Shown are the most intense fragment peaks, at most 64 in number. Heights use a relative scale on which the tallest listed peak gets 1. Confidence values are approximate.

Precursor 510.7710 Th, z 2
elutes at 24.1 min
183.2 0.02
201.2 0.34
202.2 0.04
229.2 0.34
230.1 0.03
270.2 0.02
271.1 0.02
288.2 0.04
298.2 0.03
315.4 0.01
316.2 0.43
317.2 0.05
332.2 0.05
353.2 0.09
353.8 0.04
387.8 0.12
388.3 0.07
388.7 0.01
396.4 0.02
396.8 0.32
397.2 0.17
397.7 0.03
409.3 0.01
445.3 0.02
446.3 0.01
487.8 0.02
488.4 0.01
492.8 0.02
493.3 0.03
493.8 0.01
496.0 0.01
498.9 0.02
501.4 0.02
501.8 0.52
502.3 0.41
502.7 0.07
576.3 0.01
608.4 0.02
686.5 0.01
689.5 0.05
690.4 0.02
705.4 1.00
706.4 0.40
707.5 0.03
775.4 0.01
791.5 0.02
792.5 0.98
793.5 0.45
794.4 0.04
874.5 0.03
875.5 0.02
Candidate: DLSPYIGQK - near certain, 99%
Modifications: none | Formula: C46H73N11O15 | Monoisotopic mass: 1019.5288 Da | Matched intensity: 80% | Source protein: Small ribosomal subunit protein bS1 (Blon_1754, B7GSZ9) | Organism: Bifidobacterium longum
Fragment ions:
a2: 201.2
b2: 229.2
a3: 288.2
b3-H2O: 298.2
b3: 316.2
y3: 332.2
y6^2: 353.2
y7-H2O^2: 387.8
y7^2: 396.8
y4: 445.3
p-H2O^2: 501.8
b5: 576.3
b6: 689.5
b6 isotope: 690.4
y6: 705.4
y6 isotope: 706.4
y7: 792.5
y7 isotope: 793.5
b8: 874.5
b8 isotope: 875.5

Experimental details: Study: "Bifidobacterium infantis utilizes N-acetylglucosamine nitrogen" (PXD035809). The study covers Bifidobacterium longum subsp. infantis and Bifidobacterium longum subsp. infantis ATCC 15697 = JCM 1222 = DSM 20088. Recorded for this sample: strain: ATCC 15697 (UMA 272); material: cells; medium: modified MRS with L-cysteine 0.03% only; time: mid-exponential phase. Digestion: trypsin. The instrument used was Orbitrap Fusion. Low-resolution MS/MS; allow 0.5 m/z on fragment masses.